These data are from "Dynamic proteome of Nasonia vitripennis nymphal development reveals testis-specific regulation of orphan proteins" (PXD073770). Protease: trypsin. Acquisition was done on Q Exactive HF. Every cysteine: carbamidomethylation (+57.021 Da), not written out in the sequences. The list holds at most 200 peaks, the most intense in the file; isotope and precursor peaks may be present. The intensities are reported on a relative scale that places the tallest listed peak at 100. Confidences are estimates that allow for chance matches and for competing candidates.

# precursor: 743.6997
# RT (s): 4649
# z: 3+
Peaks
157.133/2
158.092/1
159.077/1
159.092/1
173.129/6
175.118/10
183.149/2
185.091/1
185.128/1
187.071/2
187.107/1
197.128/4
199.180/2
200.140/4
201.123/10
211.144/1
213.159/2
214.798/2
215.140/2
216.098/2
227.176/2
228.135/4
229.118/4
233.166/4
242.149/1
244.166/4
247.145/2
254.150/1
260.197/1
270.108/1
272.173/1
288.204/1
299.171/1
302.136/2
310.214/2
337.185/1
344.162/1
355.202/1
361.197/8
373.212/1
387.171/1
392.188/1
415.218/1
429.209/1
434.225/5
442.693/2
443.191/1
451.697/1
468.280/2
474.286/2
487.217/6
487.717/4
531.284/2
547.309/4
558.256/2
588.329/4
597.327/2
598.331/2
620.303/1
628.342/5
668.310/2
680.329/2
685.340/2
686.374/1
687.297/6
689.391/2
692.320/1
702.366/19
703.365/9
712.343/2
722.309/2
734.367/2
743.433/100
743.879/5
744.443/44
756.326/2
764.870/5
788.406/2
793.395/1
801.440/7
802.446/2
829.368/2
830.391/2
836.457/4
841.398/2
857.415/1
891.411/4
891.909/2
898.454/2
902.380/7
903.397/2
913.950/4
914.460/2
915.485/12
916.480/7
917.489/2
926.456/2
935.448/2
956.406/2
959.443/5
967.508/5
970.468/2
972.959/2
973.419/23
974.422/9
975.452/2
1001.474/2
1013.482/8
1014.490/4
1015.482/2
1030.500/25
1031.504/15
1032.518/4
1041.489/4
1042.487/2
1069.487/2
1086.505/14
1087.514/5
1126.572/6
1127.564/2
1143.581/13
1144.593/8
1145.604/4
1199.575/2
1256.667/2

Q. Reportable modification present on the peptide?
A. No reportable modification.

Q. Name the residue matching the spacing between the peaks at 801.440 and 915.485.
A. The spacing comes out at 114.045. That corresponds to asparagine (N), residue mass 114.043.

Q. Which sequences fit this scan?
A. KNDAEESQALLDNVNNLWR
P(correct): 99%

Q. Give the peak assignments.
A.
1030.500,y8
973.419,b9
702.366,y5
1031.504,y8 iso1
1086.505,b10
1143.581,y9
915.485,y7
201.123,LD-CO internal
175.118,y1
974.422,b9 iso1
703.365,y5 iso1
1013.482,y8-NH3
1144.593,y9 iso1
361.197,y2
916.480,y7 iso1
902.380,b8
801.440,y6
1126.572,y9-NH3
687.297,b6
487.217,b9++
1087.514,b10 iso1
1014.490,y8-NH3 iso1
1145.604,y9 iso2
588.329,y4
200.140,NL-CO internal
228.135,NL internal
487.717,b9++ iso1
229.118,LD internal
199.180,LL-CO internal
1069.487,b10-NH3
216.098,SQ internal
956.406,b9-NH3
558.256,b5
157.133,AL-CO internal
1256.667,y10
187.071,DA internal
685.340,y5-NH3
802.446,y6 iso1
1199.575,b11
442.693,b8-H2O++
227.176,LL internal
474.286,y3
756.326,b7-H2O
898.454,y7-NH3
926.456,b17-NH3++
917.489,y7 iso2
185.128,AL internal
451.697,b8++
443.191,DNVN internal
429.209,b4
159.092,imm W
159.077,DA-CO internal
158.092,y1-NH3

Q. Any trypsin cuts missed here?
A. The count is 1, after K1.

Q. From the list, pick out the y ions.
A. y1, y2, y3, y4, y5, y6, y7, y8, y9 and y10.